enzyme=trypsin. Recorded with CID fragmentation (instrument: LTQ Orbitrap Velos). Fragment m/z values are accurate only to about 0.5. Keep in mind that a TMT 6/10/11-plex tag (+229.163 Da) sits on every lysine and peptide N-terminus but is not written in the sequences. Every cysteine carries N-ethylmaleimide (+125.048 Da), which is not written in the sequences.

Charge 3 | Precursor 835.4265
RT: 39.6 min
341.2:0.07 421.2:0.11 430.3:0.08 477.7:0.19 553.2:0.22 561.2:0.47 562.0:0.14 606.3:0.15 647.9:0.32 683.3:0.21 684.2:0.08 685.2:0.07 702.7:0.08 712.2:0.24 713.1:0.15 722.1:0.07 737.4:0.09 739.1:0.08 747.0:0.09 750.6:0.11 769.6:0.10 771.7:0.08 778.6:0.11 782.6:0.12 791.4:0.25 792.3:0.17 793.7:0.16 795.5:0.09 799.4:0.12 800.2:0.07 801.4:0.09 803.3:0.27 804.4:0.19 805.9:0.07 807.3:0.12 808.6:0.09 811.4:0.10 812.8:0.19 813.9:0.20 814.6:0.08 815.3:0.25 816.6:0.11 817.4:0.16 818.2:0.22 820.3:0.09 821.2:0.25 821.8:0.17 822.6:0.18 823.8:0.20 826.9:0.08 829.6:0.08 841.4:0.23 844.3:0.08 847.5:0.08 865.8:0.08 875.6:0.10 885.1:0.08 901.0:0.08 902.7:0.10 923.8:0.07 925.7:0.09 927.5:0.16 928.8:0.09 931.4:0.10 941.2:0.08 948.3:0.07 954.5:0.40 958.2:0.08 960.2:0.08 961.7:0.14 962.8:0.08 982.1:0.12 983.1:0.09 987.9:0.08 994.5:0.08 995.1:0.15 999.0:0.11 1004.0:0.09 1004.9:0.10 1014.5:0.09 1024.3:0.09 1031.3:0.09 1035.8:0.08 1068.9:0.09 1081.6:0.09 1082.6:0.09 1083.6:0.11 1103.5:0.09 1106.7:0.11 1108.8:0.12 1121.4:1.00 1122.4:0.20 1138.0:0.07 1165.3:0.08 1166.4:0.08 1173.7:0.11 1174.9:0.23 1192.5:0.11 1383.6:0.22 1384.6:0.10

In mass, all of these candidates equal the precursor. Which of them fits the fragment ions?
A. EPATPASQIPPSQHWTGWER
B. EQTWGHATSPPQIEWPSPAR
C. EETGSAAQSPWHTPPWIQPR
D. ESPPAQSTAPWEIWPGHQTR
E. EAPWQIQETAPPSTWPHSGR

Answer: E
The b and y ion matches total 5 for A, 8 for B, 7 for C, 4 for D and 15 for E.

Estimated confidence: very high
Ions assigned:
430.3 b2
553.2 y5
561.2 y10++
712.2 y13++
829.6 prec-H2O+++
841.4 b5
954.5 b6
1082.6 b7
1121.4 y10
1122.4 y10 iso1
1192.5 y11
1383.6 b10
1384.6 b10 iso1